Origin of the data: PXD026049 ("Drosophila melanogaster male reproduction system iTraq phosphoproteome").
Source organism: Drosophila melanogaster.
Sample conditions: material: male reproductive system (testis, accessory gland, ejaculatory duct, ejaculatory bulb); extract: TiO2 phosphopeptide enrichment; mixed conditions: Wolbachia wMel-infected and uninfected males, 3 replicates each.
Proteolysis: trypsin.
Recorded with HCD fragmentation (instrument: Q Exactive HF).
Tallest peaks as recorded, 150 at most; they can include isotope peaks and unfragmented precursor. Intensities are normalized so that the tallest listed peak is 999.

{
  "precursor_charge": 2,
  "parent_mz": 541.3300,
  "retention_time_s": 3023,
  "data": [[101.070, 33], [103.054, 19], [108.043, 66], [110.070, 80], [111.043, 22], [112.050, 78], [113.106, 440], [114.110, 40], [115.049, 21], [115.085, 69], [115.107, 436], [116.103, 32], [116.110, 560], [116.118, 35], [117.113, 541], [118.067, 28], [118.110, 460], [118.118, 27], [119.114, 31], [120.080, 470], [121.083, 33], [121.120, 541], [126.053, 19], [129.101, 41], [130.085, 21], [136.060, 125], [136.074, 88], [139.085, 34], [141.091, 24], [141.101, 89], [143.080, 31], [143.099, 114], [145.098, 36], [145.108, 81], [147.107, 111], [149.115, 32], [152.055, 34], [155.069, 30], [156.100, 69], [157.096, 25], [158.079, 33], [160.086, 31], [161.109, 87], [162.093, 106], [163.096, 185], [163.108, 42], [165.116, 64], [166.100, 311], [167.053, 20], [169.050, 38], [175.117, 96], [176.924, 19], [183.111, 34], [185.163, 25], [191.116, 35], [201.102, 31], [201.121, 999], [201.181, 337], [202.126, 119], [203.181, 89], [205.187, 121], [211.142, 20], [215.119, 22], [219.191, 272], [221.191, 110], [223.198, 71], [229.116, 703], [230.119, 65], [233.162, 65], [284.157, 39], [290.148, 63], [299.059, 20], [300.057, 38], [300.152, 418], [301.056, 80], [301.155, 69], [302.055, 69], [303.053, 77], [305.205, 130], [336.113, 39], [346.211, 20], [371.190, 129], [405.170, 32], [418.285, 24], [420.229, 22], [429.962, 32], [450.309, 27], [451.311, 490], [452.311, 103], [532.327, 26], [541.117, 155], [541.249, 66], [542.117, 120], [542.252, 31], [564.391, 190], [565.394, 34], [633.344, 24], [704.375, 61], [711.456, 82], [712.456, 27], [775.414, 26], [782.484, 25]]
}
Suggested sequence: DIAAFIK(itraq8)
How sure: highly likely
Elemental formula: C44[13C]7H84N11[15N]O13
Precursor error: -2.9 ppm
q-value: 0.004
Source protein: Dynein light chain 2, cytoplasmic (Cdlc2, O96860)
Stretches of unproven order: D1-I2
What each peak is: y1 +K(itraq8) = 451.311, y2 +I = 564.391, y3 +F = 711.456, b2 +DI = 229.116, b3 +A = 300.152, b4 +A = 371.190, a2 = 201.121, parent-H2O 2+ = 532.327, int(AAF) = 290.148, reporter = 113.106, reporter = 114.110, reporter = 115.107, reporter = 116.103, reporter = 116.110, reporter = 116.118, reporter = 117.113, reporter = 118.110, reporter = 118.118, reporter = 119.114, reporter = 121.120, a2 isotope = 202.126, b2 isotope = 230.119, b3 isotope = 301.155, y1 isotope = 452.311, y2 isotope = 565.394, y3 isotope = 712.456